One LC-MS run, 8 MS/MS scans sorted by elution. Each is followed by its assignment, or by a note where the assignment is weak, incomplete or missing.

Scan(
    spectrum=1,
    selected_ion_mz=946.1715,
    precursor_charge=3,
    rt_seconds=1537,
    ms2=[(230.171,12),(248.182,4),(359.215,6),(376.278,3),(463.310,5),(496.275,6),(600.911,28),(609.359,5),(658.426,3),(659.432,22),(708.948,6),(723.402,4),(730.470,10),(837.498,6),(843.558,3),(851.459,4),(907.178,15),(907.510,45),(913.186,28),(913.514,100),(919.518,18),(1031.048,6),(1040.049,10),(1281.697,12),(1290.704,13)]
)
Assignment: [+229.1629]-EHLNQGSS[+79.9663]QETDK[+229.1629]LAPVSK[+229.1629] at M+1 (0.55) / [+229.1629]-EHLNQGS[+79.9663]SQETDK[+229.1629]LAPVSK[+229.1629] at M+1 (0.40)
The fragments leave the site open.
Fragment annotation for the first candidate: 376.278 = y1; 463.310 = y2; 659.432 = y4; 730.470 = y5; 843.558 = y6; 600.911 = y7(2+); 658.426 = y8(2+); 708.948 = y9(2+); 837.498 = y11(2+); 359.215 = b1; 496.275 = b2; 609.359 = b3; 723.402 = b4; 851.459 = b5; 1040.049 = b15-H3PO4(2+); 913.186 = precursor-H3PO4(3+); 230.171 = intact tag; 913.514 = precursor-H3PO4(3+) isotope

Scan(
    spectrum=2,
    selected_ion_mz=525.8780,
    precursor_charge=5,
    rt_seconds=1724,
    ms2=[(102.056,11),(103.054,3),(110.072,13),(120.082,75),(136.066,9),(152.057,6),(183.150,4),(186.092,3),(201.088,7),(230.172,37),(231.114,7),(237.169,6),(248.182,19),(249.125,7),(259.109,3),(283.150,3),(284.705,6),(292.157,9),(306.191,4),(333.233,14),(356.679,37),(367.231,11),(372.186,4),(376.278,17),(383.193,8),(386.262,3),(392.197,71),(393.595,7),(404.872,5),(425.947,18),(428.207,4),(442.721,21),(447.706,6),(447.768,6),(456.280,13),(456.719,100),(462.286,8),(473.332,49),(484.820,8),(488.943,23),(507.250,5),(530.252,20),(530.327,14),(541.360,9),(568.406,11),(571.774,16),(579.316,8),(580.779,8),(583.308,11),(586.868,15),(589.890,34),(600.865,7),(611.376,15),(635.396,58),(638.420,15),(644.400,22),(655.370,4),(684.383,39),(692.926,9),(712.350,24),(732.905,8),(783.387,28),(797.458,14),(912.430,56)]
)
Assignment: [+229.1629]-HSEEAEFTPPLK[+229.1629]C[+57.0215]S[+79.9663]PK[+229.1629] at M+1 (0.99)
Fragment annotation: 376.278 = y1; 473.332 = y2; 237.169 = y2(2+); 579.316 = y5(2+); 684.383 = y7(2+); 732.905 = y8(2+); 488.943 = y8(3+); 367.231 = b1; 583.308 = b3; 292.157 = b3(2+); 712.350 = b4; 356.679 = b4(2+); 783.387 = b5; 392.197 = b5(2+); 912.430 = b6; 456.719 = b6(2+); 530.252 = b7(2+); 580.779 = b8(2+); 530.327 = y5-H3PO4(2+); 586.868 = y6-H3PO4(2+); 635.396 = y7-H3PO4(2+); 283.150 = b3-H2O(2+); 383.193 = b5-H2O(2+); 571.774 = b8-H2O(2+); 201.088 = int(EA); 231.114 = int(FT-H2O); 249.125 = int(FT); 568.406 = int(PLK[+229.1629]); 102.056 = imm(E); 110.072 = imm(H); 120.082 = imm(F); 230.172 = intact tag

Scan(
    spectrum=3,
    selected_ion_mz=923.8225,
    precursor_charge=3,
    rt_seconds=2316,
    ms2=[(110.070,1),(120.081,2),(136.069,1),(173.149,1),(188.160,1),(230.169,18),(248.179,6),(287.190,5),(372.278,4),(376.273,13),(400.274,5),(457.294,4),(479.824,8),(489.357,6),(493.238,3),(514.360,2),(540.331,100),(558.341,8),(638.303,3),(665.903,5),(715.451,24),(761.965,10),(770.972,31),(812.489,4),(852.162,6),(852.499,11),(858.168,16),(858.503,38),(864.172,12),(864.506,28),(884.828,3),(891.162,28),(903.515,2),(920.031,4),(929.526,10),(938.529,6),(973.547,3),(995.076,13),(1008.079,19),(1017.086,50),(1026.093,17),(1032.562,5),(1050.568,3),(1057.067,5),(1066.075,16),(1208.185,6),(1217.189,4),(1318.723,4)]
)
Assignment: [+229.1629]-GIGT[+79.9663]PPNTT[+79.9663]PIK[+229.1629]NGSPEIK[+229.1629] at M+1 (0.85) / [+229.1629]-GIGT[+79.9663]PPNTTPIK[+229.1629]NGS[+79.9663]PEIK[+229.1629] at M+1 (0.05)
The fragments leave the site open.
Fragment annotation for the first candidate: 376.273 = y1; 489.357 = y2; 715.451 = y4; 973.547 = y7; 665.903 = y8(2+); 770.972 = y10(2+); 1066.075 = y15(2+); 287.190 = b1; 400.274 = b2; 457.294 = b3; 638.303 = b4; 761.965 = y10-H2O(2+); 812.489 = y11-H3PO4(2+); 920.031 = y13-H3PO4(2+); 1017.086 = y15-H3PO4(2+); 1057.067 = y15-H2O(2+); 540.331 = b4-H3PO4; 372.278 = a2; 230.169 = intact tag

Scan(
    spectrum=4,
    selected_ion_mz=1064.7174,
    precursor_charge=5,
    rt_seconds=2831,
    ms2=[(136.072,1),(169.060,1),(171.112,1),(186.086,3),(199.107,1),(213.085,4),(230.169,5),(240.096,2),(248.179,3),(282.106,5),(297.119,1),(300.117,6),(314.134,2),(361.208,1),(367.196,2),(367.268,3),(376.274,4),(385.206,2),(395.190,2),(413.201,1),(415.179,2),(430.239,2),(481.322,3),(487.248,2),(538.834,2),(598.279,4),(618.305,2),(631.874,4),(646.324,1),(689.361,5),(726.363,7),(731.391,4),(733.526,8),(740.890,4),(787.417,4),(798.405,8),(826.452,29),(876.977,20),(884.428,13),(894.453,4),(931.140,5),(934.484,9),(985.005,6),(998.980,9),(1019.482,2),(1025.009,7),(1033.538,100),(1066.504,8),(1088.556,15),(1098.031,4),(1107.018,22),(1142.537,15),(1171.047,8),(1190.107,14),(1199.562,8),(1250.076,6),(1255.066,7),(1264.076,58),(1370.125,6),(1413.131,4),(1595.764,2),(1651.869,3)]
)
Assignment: [+229.1629]-MQELYGDGK[+229.1629]DGDTQTDAGGEPDSLGQQPTDTPYEWDLDK[+229.1629]K[+229.1629] at M+2 (0.95)
Fragment annotation: 376.274 = y1; 733.526 = y2; 367.268 = y2(2+); 481.322 = y4(2+); 538.834 = y5(2+); 631.874 = y6(2+); 826.452 = y9(2+); 876.977 = y10(2+); 934.484 = y11(2+); 985.005 = y12(2+); 1033.538 = y13(2+); 689.361 = y13(3+); 1190.107 = y16(2+); 931.140 = y20(3+); 361.208 = b1; 618.305 = b3; 731.391 = b4; 894.453 = b5; 1066.504 = b7; 740.890 = b9(2+); 798.405 = b10(2+); 884.428 = b12(2+); 998.980 = b14(2+); 1107.018 = b16(2+); 1142.537 = b17(2+); 1171.047 = b18(2+); 1199.562 = b19(2+); 1264.076 = b20(2+); 1370.125 = b22(2+); 1088.556 = y14-H2O(2+); 1255.066 = b20-H2O(2+); 171.112 = int(LG); 186.086 = int(GQ); 199.107 = int(PT); 213.085 = int(PD); 282.106 = int(PDS-H2O); 300.117 = int(PDS); 314.134 = int(PTD); 413.201 = int(PDSL); 415.179 = int(PTDT); 598.279 = int(PDSLGQ); 230.169 = intact tag

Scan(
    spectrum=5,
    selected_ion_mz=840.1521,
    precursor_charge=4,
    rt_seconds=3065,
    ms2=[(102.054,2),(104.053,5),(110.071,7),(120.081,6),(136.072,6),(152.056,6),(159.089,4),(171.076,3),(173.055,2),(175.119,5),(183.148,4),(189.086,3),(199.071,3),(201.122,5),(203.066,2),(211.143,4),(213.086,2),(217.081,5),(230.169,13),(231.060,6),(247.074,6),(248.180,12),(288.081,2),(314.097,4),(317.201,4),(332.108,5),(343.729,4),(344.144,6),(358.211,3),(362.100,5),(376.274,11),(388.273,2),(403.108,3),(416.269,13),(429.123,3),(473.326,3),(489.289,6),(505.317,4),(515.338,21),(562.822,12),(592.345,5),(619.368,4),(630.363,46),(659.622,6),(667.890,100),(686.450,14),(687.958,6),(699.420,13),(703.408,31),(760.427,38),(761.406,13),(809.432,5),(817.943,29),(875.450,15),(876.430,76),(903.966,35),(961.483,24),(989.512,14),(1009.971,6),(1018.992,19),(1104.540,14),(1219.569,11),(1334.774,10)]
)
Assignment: [+229.1629]-SVVDMDLDDTDDGDDNAPLFYQPGK[+229.1629]R at M+1 (0.99)
Fragment annotation: 175.119 = y1; 686.450 = y4; 343.729 = y4(2+); 489.289 = y6(2+); 562.822 = y7(2+); 619.368 = y8(2+); 1334.774 = y9; 667.890 = y9(2+); 703.408 = y10(2+); 760.427 = y11(2+); 817.943 = y12(2+); 875.450 = y13(2+); 903.966 = y14(2+); 961.483 = y15(2+); 1018.992 = y16(2+); 317.201 = b1; 416.269 = b2; 515.338 = b3; 630.363 = b4; 761.406 = b5; 876.430 = b6; 989.512 = b7; 1104.540 = b8; 1219.569 = b9; 809.432 = y12-NH3(2+); 388.273 = a2; 173.055 = int(DG); 183.148 = int(PL-CO); 189.086 = int(DT-CO); 199.071 = int(DT-H2O); 203.066 = int(DD-CO); 211.143 = int(PL); 217.081 = int(DT); 231.060 = int(DD); 247.074 = int(DM); 288.081 = int(DDG); 314.097 = int(DDT-H2O); 332.108 = int(DDT); 344.144 = int(DLD); 358.211 = int(PLF); 362.100 = int(DMD); 403.108 = int(DDGD); 104.053 = imm(M); 120.081 = imm(F); 230.169 = intact tag

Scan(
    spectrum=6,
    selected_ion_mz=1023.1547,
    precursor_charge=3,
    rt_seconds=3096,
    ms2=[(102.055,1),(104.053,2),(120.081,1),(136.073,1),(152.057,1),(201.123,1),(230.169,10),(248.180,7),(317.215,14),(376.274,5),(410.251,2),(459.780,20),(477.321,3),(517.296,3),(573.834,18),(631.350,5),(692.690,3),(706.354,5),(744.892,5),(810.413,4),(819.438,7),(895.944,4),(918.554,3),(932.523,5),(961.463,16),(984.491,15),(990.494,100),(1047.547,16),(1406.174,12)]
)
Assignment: [+229.1629]-SQSSSLLDMGNMS[+79.9663]ASDLDVADRTK[+229.1629] at M+1 (0.55) / [+229.1629]-SQSSSLLDMGNMSAS[+79.9663]DLDVADRTK[+229.1629] at M+1 (0.40)
The fragments leave the site open.
Fragment annotation for the first candidate: 376.274 = y1; 477.321 = y2; 317.215 = y3(2+); 410.251 = y5(2+); 918.554 = y6; 459.780 = y6(2+); 517.296 = y7(2+); 573.834 = y8(2+); 631.350 = y9(2+); 706.354 = b5; 819.438 = b6; 932.523 = b7; 1047.547 = b8; 744.892 = y12-H3PO4(2+); 810.413 = y13-H3PO4(2+); 895.944 = y15-H3PO4(2+); 961.463 = y16-H3PO4(2+); 201.123 = int(SL); 104.053 = imm(M); 230.169 = intact tag

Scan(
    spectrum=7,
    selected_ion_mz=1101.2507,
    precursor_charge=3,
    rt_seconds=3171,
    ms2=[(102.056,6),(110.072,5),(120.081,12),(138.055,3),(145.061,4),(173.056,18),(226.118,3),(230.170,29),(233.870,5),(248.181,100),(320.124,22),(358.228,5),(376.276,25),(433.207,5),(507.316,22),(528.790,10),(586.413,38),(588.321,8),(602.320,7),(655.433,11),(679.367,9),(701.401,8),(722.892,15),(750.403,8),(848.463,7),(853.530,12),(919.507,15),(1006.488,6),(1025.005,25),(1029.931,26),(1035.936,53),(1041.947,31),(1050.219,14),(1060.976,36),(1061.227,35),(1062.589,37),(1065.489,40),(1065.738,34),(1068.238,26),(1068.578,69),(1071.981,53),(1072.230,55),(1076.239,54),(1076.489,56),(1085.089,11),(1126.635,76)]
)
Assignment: [+229.1629]-QTELFAHFIQPAAQK[+229.1629]T[+79.9663]PTS[+79.9663]PLK[+229.1629] at M+1 (0.90)
Fragment annotation: 376.276 = y1; 586.413 = y3; 358.228 = b1; 588.321 = b3; 701.401 = b4; 848.463 = b5; 919.507 = b6; 528.790 = b7(2+); 602.320 = b8(2+); 722.892 = b10(2+); 655.433 = y4-H3PO4; 853.530 = y6-H3PO4; 1126.635 = b16-H3PO4(2+); 102.056 = imm(E); 110.072 = imm(H); 120.081 = imm(F); 230.170 = intact tag

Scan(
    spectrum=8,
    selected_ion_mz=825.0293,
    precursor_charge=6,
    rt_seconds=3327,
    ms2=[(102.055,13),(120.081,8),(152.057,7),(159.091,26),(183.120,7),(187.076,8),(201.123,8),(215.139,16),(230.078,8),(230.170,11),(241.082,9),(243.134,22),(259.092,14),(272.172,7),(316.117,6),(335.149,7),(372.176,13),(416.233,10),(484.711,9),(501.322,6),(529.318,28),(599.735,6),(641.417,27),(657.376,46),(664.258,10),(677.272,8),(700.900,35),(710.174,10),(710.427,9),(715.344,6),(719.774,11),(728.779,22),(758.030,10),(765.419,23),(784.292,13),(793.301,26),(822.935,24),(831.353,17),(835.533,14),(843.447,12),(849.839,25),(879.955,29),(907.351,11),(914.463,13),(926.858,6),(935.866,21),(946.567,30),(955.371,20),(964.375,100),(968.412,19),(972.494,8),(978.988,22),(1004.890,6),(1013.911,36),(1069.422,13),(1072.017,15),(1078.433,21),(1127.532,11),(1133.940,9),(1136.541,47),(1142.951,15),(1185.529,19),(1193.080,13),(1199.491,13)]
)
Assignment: [+229.1629]-EGIQWEAK[+229.1629]EDNS[+79.9663]EGEEILEEVGGDLEEEDDHHM[+15.9949]EFC[+57.0215]R at M+1 (0.90)
Fragment annotation: 335.149 = y2; 416.233 = b2; 529.318 = b3; 657.376 = b4; 843.447 = b5; 972.494 = b6; 700.900 = b8(2+); 765.419 = b9(2+); 822.935 = b10(2+); 879.955 = b11(2+); 1185.529 = b16(2+); 831.353 = y6-CH4SO; 968.412 = y7-CH4SO; 914.463 = b12-H3PO4(2+); 978.988 = b13-H3PO4(2+); 1072.017 = b15-H3PO4(2+); 1136.541 = b16-H3PO4(2+); 1193.080 = b17-H3PO4(2+); 501.322 = a3; 230.078 = int(GGD); 372.176 = int(EEI); 102.055 = imm(E); 120.081 = imm(F); 159.091 = imm(W); 230.170 = intact tag

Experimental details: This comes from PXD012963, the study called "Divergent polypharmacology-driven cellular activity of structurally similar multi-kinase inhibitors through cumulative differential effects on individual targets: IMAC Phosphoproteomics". The analysed material came from Homo sapiens. Recorded for this sample: strain: NCI-H1155; material: cells; health: lung cancer cell line; dose: 1 µM; time: 3 h; extract: IMAC phosphopeptide enrichment; tmt channels: DMSO vehicle, foretinib, cabozantinib (duplicates each). The proteins underwent trypsin digestion. These spectra were measured on Q Exactive.